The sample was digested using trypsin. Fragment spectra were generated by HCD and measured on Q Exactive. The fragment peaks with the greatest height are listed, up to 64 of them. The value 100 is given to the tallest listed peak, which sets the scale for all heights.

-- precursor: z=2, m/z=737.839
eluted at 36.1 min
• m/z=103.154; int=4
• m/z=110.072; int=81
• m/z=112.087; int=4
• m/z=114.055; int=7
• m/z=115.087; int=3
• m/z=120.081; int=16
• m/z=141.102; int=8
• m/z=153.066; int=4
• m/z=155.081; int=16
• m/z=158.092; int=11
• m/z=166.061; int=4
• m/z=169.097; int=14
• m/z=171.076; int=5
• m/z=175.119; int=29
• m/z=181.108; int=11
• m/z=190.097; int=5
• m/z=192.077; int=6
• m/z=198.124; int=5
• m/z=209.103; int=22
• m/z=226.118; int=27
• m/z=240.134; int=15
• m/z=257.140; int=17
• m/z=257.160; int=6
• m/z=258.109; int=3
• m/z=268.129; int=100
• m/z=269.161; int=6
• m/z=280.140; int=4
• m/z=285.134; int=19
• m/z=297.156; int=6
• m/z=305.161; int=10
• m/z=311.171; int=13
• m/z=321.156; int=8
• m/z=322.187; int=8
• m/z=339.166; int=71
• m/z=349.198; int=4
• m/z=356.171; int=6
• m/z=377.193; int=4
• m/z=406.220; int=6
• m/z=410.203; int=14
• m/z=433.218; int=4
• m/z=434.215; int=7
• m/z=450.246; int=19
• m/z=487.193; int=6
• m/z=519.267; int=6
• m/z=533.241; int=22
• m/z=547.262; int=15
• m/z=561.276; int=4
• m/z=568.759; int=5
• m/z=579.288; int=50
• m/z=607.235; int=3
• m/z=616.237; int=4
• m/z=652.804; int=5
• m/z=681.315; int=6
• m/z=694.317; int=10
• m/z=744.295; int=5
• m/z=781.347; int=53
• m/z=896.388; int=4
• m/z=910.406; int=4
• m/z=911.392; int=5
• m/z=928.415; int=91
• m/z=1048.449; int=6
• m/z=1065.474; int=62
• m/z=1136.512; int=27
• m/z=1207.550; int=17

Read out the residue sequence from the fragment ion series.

Precursor at m/z 737.839 and 2+, hence neutral mass 1473.663 Da.

Take water plus a proton (19.018) as the start and read the y series from the C-terminus:
y1 175.119: +156.101 = R
y2 322.187: +147.068 = F
y3 450.246: +128.059 = Q
y4 579.288: +129.042 = E
y5 694.317: +115.029 = D
y7 928.415: +234.098 = tentatively A + Y, or F + S, or H + P, order unknown
y8 1065.474: +137.059 = H
y9 1136.512: +71.038 = A
y10 1207.550: +71.038 = A
Step from the last y ion to MH+: 267.12 = a gap, left open

Reading from the N-terminal end, the b series starts at a proton (1.007):
b1 114.055: +113.048 = A with the terminal +42.01
b2 171.076: +57.021 = G
b3 268.129: +97.053 = P
b4 339.166: +71.037 = A
b5 410.203: +71.037 = A
b6 547.262: +137.059 = H
b? 896.388: +349.126 = tentatively W + Y, order unknown

Putting the steps together: [Acetyl]-AGPAAH[234.098]DEQFR. This is not a full sequence.

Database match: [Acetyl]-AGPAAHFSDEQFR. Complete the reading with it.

234.098: FS, 234.100 by calculation
The peptide's calculated mass is 1473.664 Da.

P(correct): 99%
Fragment assignments:
175.119 y1 +R
322.187 y2 +F
450.246 y3 +Q
579.288 y4 +E
694.317 y5 +D
928.415 y7 +FS
1065.474 y8 +H
533.241 y8++
1136.512 y9 +A
568.759 y9++
1207.550 y10 +A
652.804 y11++ +P
681.315 y12++ +G
114.055 b1 +[Acetyl]-A
171.076 b2 +G
268.129 b3 +P
339.166 b4 +A
410.203 b5 +A
547.262 b6 +H
896.388 b9 +FSD
158.092 y1-NH3
305.161 y2-NH3
433.218 y3-NH3
561.276 y4-H2O
910.406 y7-H2O
911.392 y7-NH3
1048.449 y8-NH3
153.066 b2-H2O
321.156 b4-H2O
240.134 a3
311.171 a4
519.267 a6
141.102 int. PA-CO
155.081 int. GP
169.097 int. PA
181.108 int. AH-CO
209.103 int. AH
226.118 int. GPA
257.140 int. HF-CO
258.109 int. EQ
280.140 int. AAH
285.134 int. HF
297.156 int. GPAA
356.171 int. AHF
377.193 int. PAAH
487.193 int. HFSD
110.072 imm. H
112.087 imm. R-NH3
120.081 imm. F